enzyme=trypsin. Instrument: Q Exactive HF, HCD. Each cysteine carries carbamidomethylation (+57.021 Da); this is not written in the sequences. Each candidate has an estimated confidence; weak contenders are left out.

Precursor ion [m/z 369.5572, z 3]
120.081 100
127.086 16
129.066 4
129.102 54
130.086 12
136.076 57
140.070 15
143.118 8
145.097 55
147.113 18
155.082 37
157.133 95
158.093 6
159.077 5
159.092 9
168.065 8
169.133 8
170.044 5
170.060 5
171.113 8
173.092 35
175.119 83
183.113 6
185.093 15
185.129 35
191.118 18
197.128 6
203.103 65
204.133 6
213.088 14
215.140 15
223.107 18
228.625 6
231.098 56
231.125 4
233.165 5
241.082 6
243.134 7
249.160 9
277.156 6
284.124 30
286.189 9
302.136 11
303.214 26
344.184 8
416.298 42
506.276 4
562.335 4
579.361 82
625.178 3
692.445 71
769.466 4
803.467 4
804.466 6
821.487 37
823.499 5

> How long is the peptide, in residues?
It has 9 residues.

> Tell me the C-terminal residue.
R, arginine.

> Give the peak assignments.
175.119 → y1
303.214 → y2
416.298 → y3
579.361 → y4
692.445 → y5
821.487 → y6
185.129 → b2
158.093 → y1-NH3
286.189 → y2-NH3
562.335 → y4-NH3
157.133 → a2
145.097 → int(AT-CO)
155.082 → int(AT-H2O)
173.092 → int(AT)
203.103 → int(TE-CO)
213.088 → int(TE-H2O)
215.140 → int(EL-CO)
231.098 → int(TE)
243.134 → int(EL)
249.160 → int(LY-CO)
277.156 → int(LY)
284.124 → int(ATE-H2O)
302.136 → int(ATE)
344.184 → int(TEL)
136.076 → imm(Y)

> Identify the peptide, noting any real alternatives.
1. IATELYLKR - very strong

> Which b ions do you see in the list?
b2.

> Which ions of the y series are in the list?
y1, y2, y3, y4, y5 and y6.

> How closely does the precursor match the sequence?
Expected m/z 369.5571; deviation +0.2 ppm.